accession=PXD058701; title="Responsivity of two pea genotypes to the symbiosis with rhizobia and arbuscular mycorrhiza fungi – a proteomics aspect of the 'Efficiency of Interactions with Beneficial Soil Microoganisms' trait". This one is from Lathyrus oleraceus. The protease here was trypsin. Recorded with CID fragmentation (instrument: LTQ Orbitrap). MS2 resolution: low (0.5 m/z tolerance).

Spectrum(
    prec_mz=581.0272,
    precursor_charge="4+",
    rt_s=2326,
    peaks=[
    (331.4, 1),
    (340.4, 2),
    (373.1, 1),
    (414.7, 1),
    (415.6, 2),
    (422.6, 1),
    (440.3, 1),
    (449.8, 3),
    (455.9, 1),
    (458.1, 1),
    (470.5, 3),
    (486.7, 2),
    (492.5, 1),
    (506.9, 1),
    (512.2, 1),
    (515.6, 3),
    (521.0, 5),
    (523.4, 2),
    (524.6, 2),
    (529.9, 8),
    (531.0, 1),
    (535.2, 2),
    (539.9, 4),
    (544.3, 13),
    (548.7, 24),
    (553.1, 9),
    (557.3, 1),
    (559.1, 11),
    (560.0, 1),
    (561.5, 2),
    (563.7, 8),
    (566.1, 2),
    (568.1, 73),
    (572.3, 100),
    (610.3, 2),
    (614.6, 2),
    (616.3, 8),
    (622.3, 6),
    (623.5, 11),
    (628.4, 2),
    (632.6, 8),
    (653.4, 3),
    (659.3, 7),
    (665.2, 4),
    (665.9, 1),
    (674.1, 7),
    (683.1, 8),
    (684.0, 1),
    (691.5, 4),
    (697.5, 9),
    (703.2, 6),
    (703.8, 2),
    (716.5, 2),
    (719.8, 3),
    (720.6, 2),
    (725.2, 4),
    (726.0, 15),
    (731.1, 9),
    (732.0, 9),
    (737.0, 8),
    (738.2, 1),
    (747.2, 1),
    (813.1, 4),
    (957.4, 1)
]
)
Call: [+42.0106]-ATNEDQKQTESGRHQEVGHK - confident
Modified residues: acetylation on the N-terminus
Formula: C93H149N33O37
Theoretical neutral mass: 2320.0792 Da
Explained intensity: 35%
Bond coverage: 6 of 19
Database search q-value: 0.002
Protein: caffeoyl-CoA O-methyltransferase (KIW84_073245, A0A9D4VQD5)
Organism: Pisum sativum
Residues whose order the peaks leave open: T2-Q8, S11-H14, Q15-H19
Fragment annotation: 529.9 b9++; 559.1 y10-H2O++; 568.1 y10++; 623.5 y11-H2O++; 632.6 y11++; 683.1 y12++; 697.5 y6+; 726.0 b19+++; 737.0 y19+++; 813.1 b14++